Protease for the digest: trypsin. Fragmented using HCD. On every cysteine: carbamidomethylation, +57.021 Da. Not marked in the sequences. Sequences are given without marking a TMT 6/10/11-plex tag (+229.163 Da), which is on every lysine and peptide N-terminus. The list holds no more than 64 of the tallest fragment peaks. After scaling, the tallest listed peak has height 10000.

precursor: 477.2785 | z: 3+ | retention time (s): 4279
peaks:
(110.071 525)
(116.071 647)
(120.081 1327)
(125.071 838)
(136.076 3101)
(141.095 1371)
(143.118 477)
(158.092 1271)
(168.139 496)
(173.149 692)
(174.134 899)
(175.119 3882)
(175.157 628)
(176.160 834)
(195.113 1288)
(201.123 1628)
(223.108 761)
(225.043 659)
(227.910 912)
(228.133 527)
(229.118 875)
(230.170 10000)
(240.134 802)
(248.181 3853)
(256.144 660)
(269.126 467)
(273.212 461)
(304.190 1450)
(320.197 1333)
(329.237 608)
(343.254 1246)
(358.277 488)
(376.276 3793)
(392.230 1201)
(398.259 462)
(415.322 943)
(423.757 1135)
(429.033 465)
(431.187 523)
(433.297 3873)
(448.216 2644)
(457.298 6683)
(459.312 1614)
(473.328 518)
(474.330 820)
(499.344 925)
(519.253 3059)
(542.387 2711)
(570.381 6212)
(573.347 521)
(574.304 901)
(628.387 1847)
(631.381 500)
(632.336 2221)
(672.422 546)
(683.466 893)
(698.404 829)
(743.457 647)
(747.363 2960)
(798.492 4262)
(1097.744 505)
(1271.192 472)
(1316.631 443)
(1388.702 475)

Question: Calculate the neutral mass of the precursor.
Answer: M = (m/z − 1.00728) × 3 = 1428.814 Da.

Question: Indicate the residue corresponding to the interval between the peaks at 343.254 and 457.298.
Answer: It works out to 114.044, which fits asparagine (N) (residue mass 114.043).

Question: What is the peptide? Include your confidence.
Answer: INLIDLAGSER (almost certain, 99%)

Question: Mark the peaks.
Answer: 175.119 y1, 448.216 y4, 519.253 y5, 632.336 y6, 747.363 y7, 343.254 b1, 457.298 b2, 570.381 b3, 683.466 b4, 798.492 b5, 158.092 y1-17, 431.187 y4-17, 542.387 a3, 230.170 cleaved tag

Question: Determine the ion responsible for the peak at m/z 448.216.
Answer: The signal at m/z 448.216 corresponds to y4, namely the last 4 residues (GSER), charge 1+.